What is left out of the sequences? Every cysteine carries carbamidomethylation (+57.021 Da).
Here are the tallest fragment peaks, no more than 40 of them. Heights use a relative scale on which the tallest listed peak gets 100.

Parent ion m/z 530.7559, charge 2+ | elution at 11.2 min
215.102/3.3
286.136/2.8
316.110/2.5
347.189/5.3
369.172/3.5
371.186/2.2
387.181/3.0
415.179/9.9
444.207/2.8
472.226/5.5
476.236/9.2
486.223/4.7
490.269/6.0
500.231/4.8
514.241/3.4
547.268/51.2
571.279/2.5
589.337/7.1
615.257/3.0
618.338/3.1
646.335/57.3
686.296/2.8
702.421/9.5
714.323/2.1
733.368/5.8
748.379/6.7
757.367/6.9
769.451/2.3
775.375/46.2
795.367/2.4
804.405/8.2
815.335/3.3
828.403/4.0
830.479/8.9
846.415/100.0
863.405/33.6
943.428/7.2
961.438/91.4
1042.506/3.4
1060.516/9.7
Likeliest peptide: VDAEVAEAEK (0.99)
Modifications: none; Calculated monoisotopic mass: 1059.5084 Da; Error: -10.5 ppm; Cleavages seen: 7 of 9; Protein: Pyruvate dehydrogenase E1 component subunit alpha (PDIGIT_LOCUS7555, A0A9W4UF00); Location: 359-368; Protein's organism: Periconia digitata; Measured neutral mass: 1059.497 Da
Identified fragments:
b2	215.102
b3	286.136
int. DAE	316.110
y3	347.189
int. AEVA	371.186
a4	387.181
b4	415.179
y4	476.236
b5	514.241
y5	547.268
y6	646.335
b7	714.323
y7-H2O	757.367
y7	775.375
y8-H2O	828.403
y8	846.415
y9-H2O	943.428
y9	961.438

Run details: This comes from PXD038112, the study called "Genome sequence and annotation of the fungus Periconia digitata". Taxonomy: Periconia digitata. Experimental condition: strain: Y3 (CNCM I-4278); material: mycelium. Proteins were proteolysed with trypsin. MS instrument: timsTOF Pro.